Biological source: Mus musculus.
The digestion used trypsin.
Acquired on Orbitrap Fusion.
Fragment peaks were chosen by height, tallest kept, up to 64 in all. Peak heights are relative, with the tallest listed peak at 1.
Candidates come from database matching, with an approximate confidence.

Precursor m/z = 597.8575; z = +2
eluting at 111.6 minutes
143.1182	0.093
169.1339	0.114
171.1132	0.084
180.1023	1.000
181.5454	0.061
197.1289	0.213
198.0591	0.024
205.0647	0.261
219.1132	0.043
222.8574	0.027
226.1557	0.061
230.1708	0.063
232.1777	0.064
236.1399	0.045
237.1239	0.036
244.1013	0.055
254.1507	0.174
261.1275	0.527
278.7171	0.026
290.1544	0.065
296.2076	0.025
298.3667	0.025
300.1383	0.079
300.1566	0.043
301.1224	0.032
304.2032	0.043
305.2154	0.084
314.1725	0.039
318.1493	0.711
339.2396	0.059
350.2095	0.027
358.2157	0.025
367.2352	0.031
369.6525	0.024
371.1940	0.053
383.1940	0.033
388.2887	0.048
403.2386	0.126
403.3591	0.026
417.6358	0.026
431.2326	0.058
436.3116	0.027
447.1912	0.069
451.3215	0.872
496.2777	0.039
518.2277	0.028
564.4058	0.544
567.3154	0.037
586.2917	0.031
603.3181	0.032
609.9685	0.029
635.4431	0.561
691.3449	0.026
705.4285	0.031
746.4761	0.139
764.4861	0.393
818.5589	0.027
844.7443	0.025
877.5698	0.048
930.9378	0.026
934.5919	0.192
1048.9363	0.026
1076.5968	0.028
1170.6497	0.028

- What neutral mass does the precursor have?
  It comes to 1193.700 Da, via (m/z − 1.00728) × 2.

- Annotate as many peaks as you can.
  y(1) at 451.3215, y(2) at 564.4058, y(3) at 635.4431, y(4) at 764.4861, y(5) at 877.5698, y(6) at 934.5919, b(2) at 261.1275, b(3) at 318.1493, b(4) at 431.2326, y(4)-H2O at 746.4761, b(2)-CH4SO at 197.1289, b(3)-CH4SO at 254.1507, b(3)-H2O at 300.1383, b(4)-CH4SO at 367.2352, b(5)-CH4SO at 496.2777, b(6)-CH4SO at 567.3154, a(3) at 290.1544, a(4) at 403.2386, internal GL-CO at 143.1182, internal GL at 171.1132, internal M(+15.99)G at 205.0647, internal GLE at 300.1566, internal LEA at 314.1725, internal GLEA at 371.1940, internal M(+15.99)GLE at 447.1912, tag ion at 305.2154

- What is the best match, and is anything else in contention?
  LM(+15.99)GLEALK(+304.21)
ID confidence: 0.99
Runners-up: none

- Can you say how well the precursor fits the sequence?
  Using the theoretical m/z of 597.8580, one obtains an error of -0.8 ppm.

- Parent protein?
  T-complex protein 1 subunit epsilon (Cct5, P80316), residues 28 to 35.